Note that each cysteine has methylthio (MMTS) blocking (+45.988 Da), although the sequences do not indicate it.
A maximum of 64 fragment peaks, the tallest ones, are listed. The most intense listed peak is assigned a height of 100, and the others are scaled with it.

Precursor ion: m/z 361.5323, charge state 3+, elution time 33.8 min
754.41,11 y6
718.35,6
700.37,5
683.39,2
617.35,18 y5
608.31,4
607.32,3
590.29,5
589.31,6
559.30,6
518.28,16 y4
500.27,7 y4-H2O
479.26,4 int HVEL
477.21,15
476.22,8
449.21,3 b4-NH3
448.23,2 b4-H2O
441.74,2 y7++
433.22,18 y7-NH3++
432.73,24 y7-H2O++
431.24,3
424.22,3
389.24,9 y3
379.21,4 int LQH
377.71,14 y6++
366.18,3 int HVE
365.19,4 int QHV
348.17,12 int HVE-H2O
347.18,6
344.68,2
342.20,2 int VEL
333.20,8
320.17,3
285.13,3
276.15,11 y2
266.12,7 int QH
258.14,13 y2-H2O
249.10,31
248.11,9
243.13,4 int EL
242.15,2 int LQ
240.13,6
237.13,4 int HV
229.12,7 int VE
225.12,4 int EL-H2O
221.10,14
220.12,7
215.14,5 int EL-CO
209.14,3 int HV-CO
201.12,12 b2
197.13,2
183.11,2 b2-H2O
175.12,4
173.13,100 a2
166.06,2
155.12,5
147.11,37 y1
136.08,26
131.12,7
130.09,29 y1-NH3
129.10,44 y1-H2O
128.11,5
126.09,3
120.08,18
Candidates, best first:
#1 SLQHVELEK	secure, 99%
Mass error: -1.6 ppm; Share of listed intensity explained: 66%; Cleavages seen: 7 of 8; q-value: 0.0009; Species: Marchantia polymorpha

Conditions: Species: Marchantia polymorpha. The digestion used trypsin. The fragmentation method was HCD, and the measurements were made on Orbitrap Exploris 480.